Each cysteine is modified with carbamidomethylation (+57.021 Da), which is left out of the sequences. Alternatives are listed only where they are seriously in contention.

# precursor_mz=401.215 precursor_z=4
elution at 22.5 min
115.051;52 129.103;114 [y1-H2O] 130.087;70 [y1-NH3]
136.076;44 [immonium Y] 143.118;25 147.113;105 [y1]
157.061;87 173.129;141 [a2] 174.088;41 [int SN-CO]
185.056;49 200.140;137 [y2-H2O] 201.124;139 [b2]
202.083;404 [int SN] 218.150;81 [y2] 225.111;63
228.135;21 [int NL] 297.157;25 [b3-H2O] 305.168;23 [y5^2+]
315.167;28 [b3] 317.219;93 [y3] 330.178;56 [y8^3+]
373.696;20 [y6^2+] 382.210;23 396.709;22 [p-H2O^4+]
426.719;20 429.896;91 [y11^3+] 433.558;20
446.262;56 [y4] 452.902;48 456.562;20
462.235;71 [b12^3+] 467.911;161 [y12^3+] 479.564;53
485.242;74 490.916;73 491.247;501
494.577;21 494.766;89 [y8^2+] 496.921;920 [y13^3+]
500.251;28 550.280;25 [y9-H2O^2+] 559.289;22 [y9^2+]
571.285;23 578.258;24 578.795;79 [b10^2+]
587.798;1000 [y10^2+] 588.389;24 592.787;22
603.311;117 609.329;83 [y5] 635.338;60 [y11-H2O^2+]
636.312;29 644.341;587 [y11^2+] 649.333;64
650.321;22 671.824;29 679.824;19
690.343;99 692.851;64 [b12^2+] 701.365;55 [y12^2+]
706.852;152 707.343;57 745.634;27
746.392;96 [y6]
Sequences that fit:
1. LSNLGENKHYEVAK [99%]
Modified residues: none | Monoisotopic mass: 1600.8209 Da | Matched intensity: 73% | Bond coverage: 12 of 13 | Protein match: Roquin-2 (RC3H2, Q9HBD1) | Residues: 86-99 | Taxon: Homo sapiens | Precursor neutral mass: 1600.831 Da | Residues the ladder does not order: N7-K8

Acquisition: Sample organism: Homo sapiens. The protein sample was treated with trypsin for digestion. Ion dissociation was performed by HCD.